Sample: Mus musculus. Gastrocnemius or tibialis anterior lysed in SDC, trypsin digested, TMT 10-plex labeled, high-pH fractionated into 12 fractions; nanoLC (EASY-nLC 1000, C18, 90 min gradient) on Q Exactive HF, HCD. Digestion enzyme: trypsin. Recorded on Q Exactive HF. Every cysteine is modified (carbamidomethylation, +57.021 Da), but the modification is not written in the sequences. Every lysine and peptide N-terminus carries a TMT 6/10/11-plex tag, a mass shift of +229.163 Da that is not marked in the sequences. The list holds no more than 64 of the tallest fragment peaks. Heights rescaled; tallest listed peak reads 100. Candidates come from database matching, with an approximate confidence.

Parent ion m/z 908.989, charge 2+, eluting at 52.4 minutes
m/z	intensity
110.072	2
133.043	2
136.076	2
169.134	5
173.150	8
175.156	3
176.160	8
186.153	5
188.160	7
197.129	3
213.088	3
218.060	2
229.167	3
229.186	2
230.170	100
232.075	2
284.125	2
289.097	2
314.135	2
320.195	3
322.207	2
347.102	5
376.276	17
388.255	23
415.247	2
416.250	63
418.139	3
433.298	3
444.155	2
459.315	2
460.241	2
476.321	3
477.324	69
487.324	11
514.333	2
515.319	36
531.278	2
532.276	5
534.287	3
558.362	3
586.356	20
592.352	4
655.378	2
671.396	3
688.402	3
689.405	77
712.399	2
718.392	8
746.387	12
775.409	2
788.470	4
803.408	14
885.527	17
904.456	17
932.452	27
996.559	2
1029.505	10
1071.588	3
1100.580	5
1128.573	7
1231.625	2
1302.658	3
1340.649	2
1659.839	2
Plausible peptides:
1. WVACGEPVPDTK | high
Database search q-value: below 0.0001; Source protein: Titin (Ttn, A2ASS6); Position in protein: 15423-15434; Taxon: Mus musculus; Measured neutral mass: 1815.963 Da; Order taken from the database: none
Peaks accounted for: 376.276 is y1, 477.324 is y2, 592.352 is y3, 689.405 is y4, 788.470 is y5, 885.527 is y6, 1071.588 is y8, 1231.625 is y9, 1302.658 is y10, 416.250 is b1, 515.319 is b2, 586.356 is b3, 746.387 is b4, 803.408 is b5, 932.452 is b6, 1029.505 is b7, 1128.573 is b8, 1340.649 is b10, 459.315 is y2-H2O, 671.396 is y4-H2O, 996.559 is y7-H2O, 388.255 is a1, 487.324 is a2, 558.362 is a3, 718.392 is a4, 775.409 is a5, 904.456 is a6, 1100.580 is a8, 169.134 is internal PV-CO, 197.129 is internal PV, 213.088 is internal PD, 218.060 is internal CG, 232.075 is internal AC, 284.125 is internal GEP, 289.097 is internal ACG, 314.135 is internal PDT, 347.102 is internal CGE, 418.139 is internal ACGE, 444.155 is internal CGEP, 133.043 is Imm-C(cam), 230.170 is cleaved tag